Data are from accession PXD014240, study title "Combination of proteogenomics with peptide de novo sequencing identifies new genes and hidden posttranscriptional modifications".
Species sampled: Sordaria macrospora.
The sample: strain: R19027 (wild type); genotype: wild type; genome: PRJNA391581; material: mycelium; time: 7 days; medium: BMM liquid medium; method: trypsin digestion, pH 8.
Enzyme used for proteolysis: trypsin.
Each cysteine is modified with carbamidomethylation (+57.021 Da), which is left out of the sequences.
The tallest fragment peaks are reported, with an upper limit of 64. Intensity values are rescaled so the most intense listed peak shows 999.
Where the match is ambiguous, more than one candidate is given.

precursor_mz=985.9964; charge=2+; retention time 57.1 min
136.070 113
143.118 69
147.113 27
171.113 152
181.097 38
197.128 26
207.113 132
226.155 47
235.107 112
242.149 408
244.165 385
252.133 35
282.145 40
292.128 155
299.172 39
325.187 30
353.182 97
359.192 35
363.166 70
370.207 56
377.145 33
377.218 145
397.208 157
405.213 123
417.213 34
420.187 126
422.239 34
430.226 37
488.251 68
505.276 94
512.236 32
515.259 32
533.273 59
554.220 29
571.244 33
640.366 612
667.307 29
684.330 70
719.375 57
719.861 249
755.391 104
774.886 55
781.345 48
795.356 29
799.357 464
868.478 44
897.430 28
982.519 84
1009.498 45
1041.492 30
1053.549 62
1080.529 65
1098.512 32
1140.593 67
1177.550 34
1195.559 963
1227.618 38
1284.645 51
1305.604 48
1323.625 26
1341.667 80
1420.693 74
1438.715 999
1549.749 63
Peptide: GIAYQPGGSSANLDPLADPK
Reliability: 0.99
Mods: none; Calculated monoisotopic mass: 1969.9745 Da; Bond coverage: 17 of 19; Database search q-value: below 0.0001; Source protein: 1,3-beta-glucanosyltransferase (SMACR_00788, A0A8S9A0L5); Protein's organism: Sordaria macrospora; Observed mass: 1969.978 Da; Order not fixed by the main ion series: G1-I2, P15-L16
Explained peaks:
mz,ion
147.113,y(1)
244.165,y(2)
359.192,y(3)
430.226,y(4)
640.366,y(6)
755.391,y(7)
868.478,y(8)
982.519,y(9)
1053.549,y(10)
1140.593,y(11)
1227.618,y(12)
1284.645,y(13)
1341.667,y(14)
1438.715,y(15)
719.861,y(15)^2
171.113,b(2)
242.149,b(3)
405.213,b(4)
533.273,b(5)
226.155,y(2)-H2O
1420.693,y(15)-H2O
1549.749,y(16)-NH3
774.886,y(16)-H2O^2
515.259,b(5)-H2O
143.118,a(2)
377.218,a(4)
505.276,a(5)
207.113,int(AY-CO)
235.107,int(AY)
292.128,int(YQ)
299.172,int(ANL)
363.166,int(AYQ)
397.208,int(DPLA)